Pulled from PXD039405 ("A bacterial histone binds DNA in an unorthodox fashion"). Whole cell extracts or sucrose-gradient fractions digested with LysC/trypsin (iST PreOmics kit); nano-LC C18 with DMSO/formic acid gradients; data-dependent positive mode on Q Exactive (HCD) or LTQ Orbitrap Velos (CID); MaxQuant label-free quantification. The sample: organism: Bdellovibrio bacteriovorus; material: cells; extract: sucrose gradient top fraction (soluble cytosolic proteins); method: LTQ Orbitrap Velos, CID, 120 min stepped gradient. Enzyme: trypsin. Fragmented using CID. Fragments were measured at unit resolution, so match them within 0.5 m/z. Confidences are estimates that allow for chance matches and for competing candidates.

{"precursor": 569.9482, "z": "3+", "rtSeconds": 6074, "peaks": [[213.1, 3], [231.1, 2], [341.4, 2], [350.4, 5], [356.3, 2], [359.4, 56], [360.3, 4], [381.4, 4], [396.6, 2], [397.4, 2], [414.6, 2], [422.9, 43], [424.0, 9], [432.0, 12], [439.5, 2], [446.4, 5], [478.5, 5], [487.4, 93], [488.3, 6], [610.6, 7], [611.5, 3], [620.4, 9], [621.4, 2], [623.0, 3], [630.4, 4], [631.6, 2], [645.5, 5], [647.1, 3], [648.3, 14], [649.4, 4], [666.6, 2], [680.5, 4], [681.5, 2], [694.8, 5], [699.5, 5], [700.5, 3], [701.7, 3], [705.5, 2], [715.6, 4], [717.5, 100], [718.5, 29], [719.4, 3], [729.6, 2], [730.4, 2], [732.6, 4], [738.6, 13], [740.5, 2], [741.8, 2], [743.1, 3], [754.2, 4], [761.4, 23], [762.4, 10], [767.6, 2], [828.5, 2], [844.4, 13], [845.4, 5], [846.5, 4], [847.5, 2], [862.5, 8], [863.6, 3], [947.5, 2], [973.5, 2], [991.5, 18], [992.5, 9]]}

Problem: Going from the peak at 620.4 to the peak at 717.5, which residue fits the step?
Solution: Gap 97.1: proline (P), residue mass 97.1.

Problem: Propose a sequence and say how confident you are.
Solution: HTDFFLTEPSSSALR
Confidence in the match: secure

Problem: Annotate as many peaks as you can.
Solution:
mz,ion
359.4,y7++ or y3
422.9,b7-H2O++
432.0,b7++
446.4,y4
487.4,b8-H2O++
620.4,y6
621.4,y6 M+1
630.4,b5-H2O
631.6,b5-H2O M+1
648.3,b5
649.4,b5 M+1
699.5,y7-H2O
717.5,y7
718.5,y7 M+1
761.4,b6
762.4,b6 M+1
828.5,y8-H2O
844.4,b7-H2O
845.4,b7-H2O M+1
862.5,b7
863.6,b7 M+1
947.5,y9
973.5,b8-H2O
991.5,b8
992.5,b8 M+1

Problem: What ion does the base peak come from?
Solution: The signal at m/z 717.5 corresponds to y7, namely the last 7 residues (PSSSALR), charge 1+.

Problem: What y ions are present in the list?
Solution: y4, y6, y7 and y9.

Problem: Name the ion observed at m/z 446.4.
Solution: m/z 446.4: y4, the last 4 residues (SALR), charge 1+.